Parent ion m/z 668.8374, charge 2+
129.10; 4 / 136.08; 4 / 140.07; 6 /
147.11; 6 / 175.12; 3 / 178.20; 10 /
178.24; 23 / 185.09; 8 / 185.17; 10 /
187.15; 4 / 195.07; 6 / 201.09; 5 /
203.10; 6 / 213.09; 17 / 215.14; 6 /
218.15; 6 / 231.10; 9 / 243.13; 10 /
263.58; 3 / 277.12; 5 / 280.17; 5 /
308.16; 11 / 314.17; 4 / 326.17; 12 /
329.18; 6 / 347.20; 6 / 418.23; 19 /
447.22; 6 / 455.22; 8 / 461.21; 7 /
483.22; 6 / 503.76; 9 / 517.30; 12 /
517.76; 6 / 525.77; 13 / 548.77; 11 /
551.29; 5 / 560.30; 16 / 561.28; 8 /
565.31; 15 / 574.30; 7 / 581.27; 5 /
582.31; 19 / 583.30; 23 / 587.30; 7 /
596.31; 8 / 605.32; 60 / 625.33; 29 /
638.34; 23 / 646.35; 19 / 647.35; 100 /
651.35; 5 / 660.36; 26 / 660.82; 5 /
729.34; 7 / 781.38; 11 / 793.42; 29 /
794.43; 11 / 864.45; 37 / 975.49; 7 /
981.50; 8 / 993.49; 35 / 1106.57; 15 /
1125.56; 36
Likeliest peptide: ETIEAFEVAEAK - 99%
Modifications: none
Calculated monoisotopic mass: 1335.6558 Da
Cleavages seen: 10 of 11
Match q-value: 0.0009
Protein: Uncharacterized protein (I4F81_006119, A0ACC3C015)
Observed mass: 1335.660 Da
Order not fixed by the main ion series: E1-T2
Fragment ions: {"147.11": "y1", "218.15": "y2", "347.20": "y3", "418.23": "y4", "517.30": "y5", "646.35": "y6", "793.42": "y7", "864.45": "y8", "993.49": "y9", "1106.57": "y10", "231.10": "b2", "129.10": "y1-H2O", "329.18": "y3-H2O", "975.49": "y9-H2O", "213.09": "b2-H2O", "326.17": "b3-H2O", "455.22": "b4-H2O", "203.10": "a2", "314.17": "int IEA"}

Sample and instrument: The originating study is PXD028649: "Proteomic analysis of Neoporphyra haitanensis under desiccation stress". Biological source: Pyropia haitanensis. Sample details: material: thalli; treatment: hydrated (control). Digest: trypsin. Mass spectrometer: Orbitrap Fusion Lumos. Fragmentation method: HCD.